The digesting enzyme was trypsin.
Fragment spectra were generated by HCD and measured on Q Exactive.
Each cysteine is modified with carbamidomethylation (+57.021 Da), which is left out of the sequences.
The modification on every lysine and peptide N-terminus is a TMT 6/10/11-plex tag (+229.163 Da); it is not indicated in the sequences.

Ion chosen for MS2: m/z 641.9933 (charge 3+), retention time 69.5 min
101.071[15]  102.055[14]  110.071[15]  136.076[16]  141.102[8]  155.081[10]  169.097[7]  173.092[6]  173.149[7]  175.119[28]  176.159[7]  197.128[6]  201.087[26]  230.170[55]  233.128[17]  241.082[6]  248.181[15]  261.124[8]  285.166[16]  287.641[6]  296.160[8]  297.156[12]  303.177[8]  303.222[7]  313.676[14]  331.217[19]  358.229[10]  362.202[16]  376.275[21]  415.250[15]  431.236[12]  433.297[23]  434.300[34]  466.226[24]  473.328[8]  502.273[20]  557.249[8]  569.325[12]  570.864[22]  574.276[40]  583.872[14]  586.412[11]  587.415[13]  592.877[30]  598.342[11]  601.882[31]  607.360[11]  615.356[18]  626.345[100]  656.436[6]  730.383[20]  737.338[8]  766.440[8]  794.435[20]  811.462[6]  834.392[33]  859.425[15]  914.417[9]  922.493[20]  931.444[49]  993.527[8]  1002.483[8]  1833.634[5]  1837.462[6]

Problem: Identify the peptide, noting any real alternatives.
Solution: QGPGGPAQAPPYPGMNR
Confidence in the match: 99%

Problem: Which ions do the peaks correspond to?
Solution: 626.345 -> b5; 230.170 -> whole tag; 931.444 -> y8; 574.276 -> y5; 834.392 -> y7; 175.119 -> y1; 466.226 -> y8++; 794.435 -> b7; 922.493 -> b8; 136.076 -> imm. Y; 101.071 -> imm. Q; 415.250 -> b2; 297.156 -> internal PAQ; 569.325 -> b4; 358.229 -> b1; 914.417 -> y8-NH3; 766.440 -> a7; 993.527 -> b9; 737.338 -> y6; 1002.483 -> y9; 557.249 -> y5-NH3; 287.641 -> y5++

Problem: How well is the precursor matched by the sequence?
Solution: The computed m/z is 641.9947; the error is therefore -2.3 ppm.

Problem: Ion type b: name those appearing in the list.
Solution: b1, b2, b4, b5, b7, b8 and b9.

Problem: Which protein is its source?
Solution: AT-rich interactive domain-containing protein 1B (Arid1b, E9Q4N7), residues 1536 to 1552.